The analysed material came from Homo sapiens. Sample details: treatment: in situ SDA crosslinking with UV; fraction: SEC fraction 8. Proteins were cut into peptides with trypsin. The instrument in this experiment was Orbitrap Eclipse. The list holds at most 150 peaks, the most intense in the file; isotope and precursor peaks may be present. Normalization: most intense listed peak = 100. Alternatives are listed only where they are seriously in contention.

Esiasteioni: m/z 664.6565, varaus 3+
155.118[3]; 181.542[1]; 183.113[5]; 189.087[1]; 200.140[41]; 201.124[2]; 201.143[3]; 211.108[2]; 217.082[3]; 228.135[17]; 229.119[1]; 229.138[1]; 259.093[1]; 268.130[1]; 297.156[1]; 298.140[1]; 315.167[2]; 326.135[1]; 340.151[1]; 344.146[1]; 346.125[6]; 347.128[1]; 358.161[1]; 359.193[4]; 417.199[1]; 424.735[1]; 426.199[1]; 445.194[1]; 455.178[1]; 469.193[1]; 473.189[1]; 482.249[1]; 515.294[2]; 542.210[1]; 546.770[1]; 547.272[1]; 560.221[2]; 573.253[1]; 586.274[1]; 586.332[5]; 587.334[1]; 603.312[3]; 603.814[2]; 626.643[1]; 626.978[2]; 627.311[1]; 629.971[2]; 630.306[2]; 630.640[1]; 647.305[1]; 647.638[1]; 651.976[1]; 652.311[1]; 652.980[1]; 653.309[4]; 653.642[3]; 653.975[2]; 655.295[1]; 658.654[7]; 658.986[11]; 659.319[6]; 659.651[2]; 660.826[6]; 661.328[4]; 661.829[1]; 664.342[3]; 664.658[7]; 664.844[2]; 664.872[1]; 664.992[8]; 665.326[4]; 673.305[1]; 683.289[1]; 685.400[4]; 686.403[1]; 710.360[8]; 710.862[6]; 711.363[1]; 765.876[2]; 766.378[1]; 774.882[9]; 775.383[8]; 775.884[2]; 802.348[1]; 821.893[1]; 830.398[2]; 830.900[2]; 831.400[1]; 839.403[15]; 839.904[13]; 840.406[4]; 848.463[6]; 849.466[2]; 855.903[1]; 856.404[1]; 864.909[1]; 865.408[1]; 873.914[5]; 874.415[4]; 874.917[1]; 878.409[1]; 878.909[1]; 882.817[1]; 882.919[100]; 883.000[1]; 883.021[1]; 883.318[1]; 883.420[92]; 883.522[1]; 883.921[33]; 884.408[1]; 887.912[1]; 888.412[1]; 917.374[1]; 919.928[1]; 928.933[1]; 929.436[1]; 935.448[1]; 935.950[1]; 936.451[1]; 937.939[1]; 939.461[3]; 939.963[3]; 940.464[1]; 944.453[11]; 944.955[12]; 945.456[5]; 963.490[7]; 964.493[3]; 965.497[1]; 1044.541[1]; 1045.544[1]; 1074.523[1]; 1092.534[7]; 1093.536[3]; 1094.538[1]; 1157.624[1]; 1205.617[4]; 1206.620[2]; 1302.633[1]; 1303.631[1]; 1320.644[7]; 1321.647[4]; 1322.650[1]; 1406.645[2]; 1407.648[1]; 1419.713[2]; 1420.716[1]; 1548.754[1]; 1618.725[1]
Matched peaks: y3 +PDK 359.193, y4 +R 515.294, y5 +A 586.332, y6 +V 685.400, y7 +Y 848.463, y7++ 424.735, y8 +D 963.490, y8++ 482.249, y9 +E 1092.534, y9++ 546.770, y10 +L 1205.617, y10++ 603.312, y11 +D 1320.644, y11++ 660.826, y12 +V 1419.713, y12++ 710.360, y13 +E 1548.754, y13++ 774.882, y14++ +E 839.403, y15++ +S 882.919, y16++ +L 939.461, y16+++ 626.643, b2 +NL 228.135, b3 +S 315.167, b5 +EE 573.253, b12 1406.645, y9-H2O 1074.523, y11-H2O 1302.633, y13-H2O++ 765.876, y14-H2O++ 830.398, y15-H2O++ 873.914, b2-NH3 211.108, b3-H2O 297.156, b3-NH3 298.140, b4-H2O 426.199, b6-NH3 655.295, a2 200.140, precursor-H2O+++ 658.654, precursor-NH3+++ 658.986, precursor+++ 664.658, LS-H2O internal 183.113, SE-CO internal 189.087, LS internal 201.124, SE internal 217.082, EV internal 229.119, EE internal 259.093, EVD-H2O internal 326.135, EEV-H2O internal 340.151, EVD internal 344.146, SEE internal 346.125, EEV internal 358.161, SEEV internal 445.194, EEVD internal 473.189, a2 isotope 201.143, b2 isotope 229.138, SEE internal isotope 347.128, y9++ isotope 547.272, y5 isotope 587.334, y10++ isotope 603.814, y16+++ isotope 626.978, y16+++ 2nd isotope 627.311, precursor-NH3+++ isotope 659.319, precursor-NH3+++ 2nd isotope 659.651, y11++ isotope 661.328, y11++ 2nd isotope 661.829, precursor+++ isotope 664.992, precursor+++ 2nd isotope 665.326, y6 isotope 686.403, y12++ isotope 710.862, y12++ 2nd isotope 711.363, y13-H2O++ isotope 766.378, y13++ isotope 775.383, y13++ 2nd isotope 775.884, y14-H2O++ isotope 830.900, y14-H2O++ 2nd isotope 831.400, y14++ isotope 839.904, y14++ 2nd isotope 840.406, y7 isotope 849.466, y15-H2O++ isotope 874.415, y15-H2O++ 2nd isotope 874.917, y16++ isotope 939.963, y16++ 2nd isotope 940.464, y8 isotope 964.493, y8 2nd isotope 965.497, y9 isotope 1093.536, y9 2nd isotope 1094.538, y10 isotope 1206.620, y11-H2O isotope 1303.631, y11 isotope 1321.647, y11 2nd isotope 1322.650, b12 isotope 1407.648, y12 isotope 1420.716
Rank 1: NLSEEVDLEDYVARPDK
Probability correct: 99%
Calculated monoisotopic mass: 1990.9484 Da
Neutral mass: 1990.948 Da
Order not fixed by the main ion series: P15-K17